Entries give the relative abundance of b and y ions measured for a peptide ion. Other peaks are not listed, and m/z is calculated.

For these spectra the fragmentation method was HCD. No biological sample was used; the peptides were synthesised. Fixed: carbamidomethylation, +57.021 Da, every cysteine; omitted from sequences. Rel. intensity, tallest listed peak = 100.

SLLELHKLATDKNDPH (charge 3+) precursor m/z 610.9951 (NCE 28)
m/z 156.0768 | RelativeIntensity 25 | ann y1
m/z 201.1234 | RelativeIntensity 24 | ann b2
m/z 253.1295 | RelativeIntensity 100 | ann y2
m/z 305.6508 | RelativeIntensity 1 | ann y5^2
m/z 314.2074 | RelativeIntensity 7 | ann b3
m/z 368.1565 | RelativeIntensity 1 | ann y3
m/z 413.6881 | RelativeIntensity 1 | ann y7^2
m/z 443.2500 | RelativeIntensity 7 | ann b4
m/z 449.2067 | RelativeIntensity 1 | ann y8^2
m/z 467.7896 | RelativeIntensity 1 | ann b8^2
m/z 482.1994 | RelativeIntensity 2 | ann y4
m/z 503.3082 | RelativeIntensity 1 | ann b9^2
m/z 505.7487 | RelativeIntensity 1 | ann y9^2
m/z 556.3341 | RelativeIntensity 1 | ann b5
m/z 569.7962 | RelativeIntensity 3 | ann y10^2
m/z 610.2944 | RelativeIntensity 4 | ann y5
m/z 638.3256 | RelativeIntensity 11 | ann y11^2
m/z 675.3930 | RelativeIntensity 5 | ann b12^2
m/z 693.3930 | RelativeIntensity 4 | ann b6
m/z 694.8677 | RelativeIntensity 10 | ann y12^2
m/z 725.3213 | RelativeIntensity 3 | ann y6
m/z 732.4145 | RelativeIntensity 1 | ann b13^2
m/z 759.3890 | RelativeIntensity 18 | ann y13^2
m/z 789.9279 | RelativeIntensity 100 | ann b14^2
m/z 815.9310 | RelativeIntensity 29 | ann y14^2
m/z 821.4880 | RelativeIntensity 3 | ann b7
m/z 826.3690 | RelativeIntensity 4 | ann y7
m/z 838.4543 | RelativeIntensity 2 | ann b15^2
m/z 897.4061 | RelativeIntensity 5 | ann y8
m/z 934.5720 | RelativeIntensity 2 | ann b8
m/z 1005.6091 | RelativeIntensity 2 | ann b9
m/z 1010.4902 | RelativeIntensity 4 | ann y9
m/z 1138.5851 | RelativeIntensity 2 | ann y10
m/z 1221.6837 | RelativeIntensity 1 | ann b11

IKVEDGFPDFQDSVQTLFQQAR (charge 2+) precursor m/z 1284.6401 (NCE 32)
m/z 175.1190 | RelativeIntensity 18 | ann y1
m/z 242.1863 | RelativeIntensity 27 | ann b2
m/z 246.1561 | RelativeIntensity 10 | ann y2
m/z 341.2547 | RelativeIntensity 16 | ann b3
m/z 374.2146 | RelativeIntensity 10 | ann y3
m/z 470.2973 | RelativeIntensity 10 | ann b4
m/z 502.2732 | RelativeIntensity 23 | ann y4
m/z 585.3243 | RelativeIntensity 31 | ann b5
m/z 649.3416 | RelativeIntensity 31 | ann y5
m/z 762.4257 | RelativeIntensity 21 | ann y6
m/z 789.4141 | RelativeIntensity 53 | ann b7
m/z 863.4734 | RelativeIntensity 22 | ann y7
m/z 890.4366 | RelativeIntensity 10 | ann y15^2
m/z 963.9709 | RelativeIntensity 5 | ann y16^2
m/z 991.5320 | RelativeIntensity 32 | ann y8
m/z 1001.4938 | RelativeIntensity 13 | ann b9
m/z 1090.6003 | RelativeIntensity 11 | ann y9
m/z 1148.5623 | RelativeIntensity 4 | ann b10
m/z 1177.6324 | RelativeIntensity 43 | ann y10
m/z 1276.6208 | RelativeIntensity 24 | ann b11
m/z 1292.6593 | RelativeIntensity 23 | ann y11
m/z 1391.6478 | RelativeIntensity 7 | ann b12
m/z 1420.7179 | RelativeIntensity 19 | ann y12
m/z 1478.6798 | RelativeIntensity 4 | ann b13
m/z 1567.7864 | RelativeIntensity 32 | ann y13
m/z 1682.8132 | RelativeIntensity 5 | ann y14
m/z 1779.8661 | RelativeIntensity 100 | ann y15
m/z 1926.9344 | RelativeIntensity 7 | ann y16
m/z 1983.9559 | RelativeIntensity 18 | ann y17

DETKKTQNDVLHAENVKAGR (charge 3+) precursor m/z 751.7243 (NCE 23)
m/z 232.1404 | RelativeIntensity 7 | ann y2
m/z 303.1775 | RelativeIntensity 7 | ann y3
m/z 346.1245 | RelativeIntensity 7 | ann b3
m/z 431.2725 | RelativeIntensity 10 | ann y4
m/z 491.2649 | RelativeIntensity 60 | ann y9^2
m/z 530.7489 | RelativeIntensity 9 | ann b9^2
m/z 547.8069 | RelativeIntensity 26 | ann y10^2
m/z 580.2831 | RelativeIntensity 11 | ann b10^2
m/z 597.3411 | RelativeIntensity 53 | ann y11^2
m/z 602.3144 | RelativeIntensity 24 | ann b5
m/z 636.8251 | RelativeIntensity 23 | ann b11^2
m/z 644.3839 | RelativeIntensity 16 | ann y6
m/z 705.3546 | RelativeIntensity 66 | ann b12^2
m/z 711.8760 | RelativeIntensity 10 | ann y13^2
m/z 740.8732 | RelativeIntensity 60 | ann b13^2
m/z 773.4265 | RelativeIntensity 32 | ann y7
m/z 775.9053 | RelativeIntensity 19 | ann y14^2
m/z 805.3945 | RelativeIntensity 23 | ann b14^2
m/z 826.4291 | RelativeIntensity 100 | ann y15^2
m/z 844.4636 | RelativeIntensity 52 | ann y8
m/z 890.4766 | RelativeIntensity 87 | ann y16^2
m/z 954.5241 | RelativeIntensity 9 | ann y17^2
m/z 975.9976 | RelativeIntensity 14 | ann b17^2
m/z 981.5225 | RelativeIntensity 28 | ann y9
m/z 1060.4906 | RelativeIntensity 15 | ann b9
m/z 1094.6066 | RelativeIntensity 8 | ann y10
m/z 1159.5590 | RelativeIntensity 8 | ann b10
m/z 1272.6431 | RelativeIntensity 10 | ann b11

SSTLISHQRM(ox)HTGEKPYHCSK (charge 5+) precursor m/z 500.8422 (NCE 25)
m/z 147.1128 | RelativeIntensity 9 | ann y1
m/z 175.0713 | RelativeIntensity 100 | ann b2
m/z 266.1208 | RelativeIntensity 8 | ann y4^2
m/z 396.1789 | RelativeIntensity 18 | ann y6^2
m/z 402.8572 | RelativeIntensity 11 | ann y10^3
m/z 460.2263 | RelativeIntensity 13 | ann y7^2
m/z 524.7477 | RelativeIntensity 15 | ann y8^2
m/z 531.2344 | RelativeIntensity 12 | ann y4
m/z 553.2584 | RelativeIntensity 21 | ann y9^2
m/z 592.2753 | RelativeIntensity 12 | ann y14^3
m/z 603.7822 | RelativeIntensity 19 | ann y10^2
m/z 637.9615 | RelativeIntensity 19 | ann y15^3
m/z 666.9722 | RelativeIntensity 58 | ann y16^3
m/z 704.6669 | RelativeIntensity 76 | ann y17^3
m/z 742.3616 | RelativeIntensity 19 | ann y18^3

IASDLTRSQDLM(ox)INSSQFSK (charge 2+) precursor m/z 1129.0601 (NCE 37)
m/z 147.1128 | RelativeIntensity 27 | ann y1
m/z 185.1284 | RelativeIntensity 20 | ann b2
m/z 234.1448 | RelativeIntensity 55 | ann y2
m/z 272.1605 | RelativeIntensity 5 | ann b3
m/z 381.2133 | RelativeIntensity 53 | ann y3
m/z 387.1874 | RelativeIntensity 12 | ann b4
m/z 500.2715 | RelativeIntensity 4 | ann b5
m/z 509.2718 | RelativeIntensity 12 | ann y4
m/z 544.2725 | RelativeIntensity 10 | ann b10^2
m/z 596.3038 | RelativeIntensity 20 | ann y5
m/z 600.8146 | RelativeIntensity 3 | ann b11^2
m/z 601.3192 | RelativeIntensity 4 | ann b6
m/z 674.3323 | RelativeIntensity 10 | ann b12^2
m/z 683.3359 | RelativeIntensity 23 | ann y6
m/z 757.4203 | RelativeIntensity 18 | ann b7
m/z 797.3788 | RelativeIntensity 24 | ann y7
m/z 844.4523 | RelativeIntensity 5 | ann b8
m/z 910.4629 | RelativeIntensity 7 | ann y8
m/z 972.5109 | RelativeIntensity 14 | ann b9
m/z 1087.5378 | RelativeIntensity 100 | ann b10
m/z 1170.5823 | RelativeIntensity 9 | ann y10
m/z 1200.6219 | RelativeIntensity 28 | ann b11
m/z 1347.6573 | RelativeIntensity 15 | ann b12
m/z 1460.7413 | RelativeIntensity 8 | ann b13
m/z 1574.7843 | RelativeIntensity 4 | ann b14